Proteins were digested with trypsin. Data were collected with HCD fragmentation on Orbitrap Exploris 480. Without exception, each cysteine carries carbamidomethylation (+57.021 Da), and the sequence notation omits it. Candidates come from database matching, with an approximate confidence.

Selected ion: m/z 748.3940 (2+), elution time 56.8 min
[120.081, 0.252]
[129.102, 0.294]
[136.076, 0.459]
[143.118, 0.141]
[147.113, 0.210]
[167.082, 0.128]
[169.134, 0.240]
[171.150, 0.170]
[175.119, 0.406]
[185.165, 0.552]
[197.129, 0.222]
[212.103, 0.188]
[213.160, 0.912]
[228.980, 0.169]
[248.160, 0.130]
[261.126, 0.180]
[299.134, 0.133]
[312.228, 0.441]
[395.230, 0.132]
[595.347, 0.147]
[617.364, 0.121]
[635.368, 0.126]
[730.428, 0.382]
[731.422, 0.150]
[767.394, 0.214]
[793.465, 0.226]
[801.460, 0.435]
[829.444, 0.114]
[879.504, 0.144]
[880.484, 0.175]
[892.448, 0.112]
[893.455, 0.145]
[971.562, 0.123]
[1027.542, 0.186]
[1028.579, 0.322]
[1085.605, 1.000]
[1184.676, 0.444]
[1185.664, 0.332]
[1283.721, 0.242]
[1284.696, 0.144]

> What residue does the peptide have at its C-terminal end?
K, that is, lysine.

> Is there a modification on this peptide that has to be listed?
Yes. Modification entry: deamidation on N9.

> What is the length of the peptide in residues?
It has 14 residues.

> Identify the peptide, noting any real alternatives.
VPNSAFLGN[Deamidated]TVFTK (prob. 0.98)

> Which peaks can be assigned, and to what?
[(120.081, "immonium F"), (129.102, "y1-H2O"), (147.113, "y1"), (169.134, "a2"), (197.129, "b2"), (248.160, "y2"), (395.230, "y3"), (595.347, "y5"), (767.394, "y7"), (880.484, "y8"), (1027.542, "y9")]